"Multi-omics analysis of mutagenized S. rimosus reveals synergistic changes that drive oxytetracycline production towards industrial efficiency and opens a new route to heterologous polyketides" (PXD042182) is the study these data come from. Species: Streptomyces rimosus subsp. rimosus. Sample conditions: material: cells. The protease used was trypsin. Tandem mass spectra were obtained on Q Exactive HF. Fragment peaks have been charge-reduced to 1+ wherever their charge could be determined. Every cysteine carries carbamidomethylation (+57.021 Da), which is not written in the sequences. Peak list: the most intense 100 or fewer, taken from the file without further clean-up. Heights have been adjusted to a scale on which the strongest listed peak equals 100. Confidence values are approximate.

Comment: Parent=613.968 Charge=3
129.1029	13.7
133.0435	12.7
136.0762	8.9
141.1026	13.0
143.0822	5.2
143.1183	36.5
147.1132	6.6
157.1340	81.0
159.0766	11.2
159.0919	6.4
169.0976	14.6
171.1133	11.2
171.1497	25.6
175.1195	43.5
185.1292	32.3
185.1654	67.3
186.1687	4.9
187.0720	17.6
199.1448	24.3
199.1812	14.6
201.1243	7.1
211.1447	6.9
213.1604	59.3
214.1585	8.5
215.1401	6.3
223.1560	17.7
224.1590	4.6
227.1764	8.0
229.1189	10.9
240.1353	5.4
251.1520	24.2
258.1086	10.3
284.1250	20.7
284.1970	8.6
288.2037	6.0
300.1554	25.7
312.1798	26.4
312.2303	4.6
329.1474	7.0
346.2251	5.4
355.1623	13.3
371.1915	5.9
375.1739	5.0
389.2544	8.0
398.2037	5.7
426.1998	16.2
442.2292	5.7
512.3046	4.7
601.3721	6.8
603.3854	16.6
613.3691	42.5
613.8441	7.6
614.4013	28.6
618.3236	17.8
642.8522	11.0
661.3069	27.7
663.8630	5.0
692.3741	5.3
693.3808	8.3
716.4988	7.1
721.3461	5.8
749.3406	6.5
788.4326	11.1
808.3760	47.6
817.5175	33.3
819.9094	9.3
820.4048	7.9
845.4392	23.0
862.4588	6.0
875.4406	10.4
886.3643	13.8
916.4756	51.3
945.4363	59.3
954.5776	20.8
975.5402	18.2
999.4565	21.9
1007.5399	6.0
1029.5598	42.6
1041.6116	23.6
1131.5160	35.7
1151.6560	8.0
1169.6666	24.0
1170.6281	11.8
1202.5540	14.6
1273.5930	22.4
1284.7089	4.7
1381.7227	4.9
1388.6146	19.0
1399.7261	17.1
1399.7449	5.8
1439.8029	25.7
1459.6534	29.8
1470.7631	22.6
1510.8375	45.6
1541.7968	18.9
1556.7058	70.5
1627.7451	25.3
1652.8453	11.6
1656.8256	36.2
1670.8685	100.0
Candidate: VLAPADAAWHFGYEHR - high
Mods: none
Molecular formula: C86H118N24O22
Protein match: DUF5107 domain-containing protein (SRIMR7_07075, A0ABY3YV89)
Precursor neutral mass: 1838.882 Da
Order not shown by the fragments: V1-L2, G12-E14
Peak assignments:
* 175.1195 = y1
* 312.1798 = y2
* 661.3069 = y5
* 808.3760 = y6
* 945.4363 = y7
* 1131.5160 = y8
* 1202.5540 = y9
* 1273.5930 = y10
* 1388.6146 = y11
* 1459.6534 = y12
* 1556.7058 = y13
* 1627.7451 = y14
* 213.1604 = b2
* 284.1970 = b3
* 185.1654 = a2
* 240.1353 = internal-APA
* 258.1086 = internal-ADA
* 284.1250 = internal-PAD
* 329.1474 = internal-ADAA
* 355.1623 = internal-APAD
* 426.1998 = internal-PADAA
* 136.0762 = Imm-Y
* 159.0919 = Imm-W
* 186.1687 = a2+i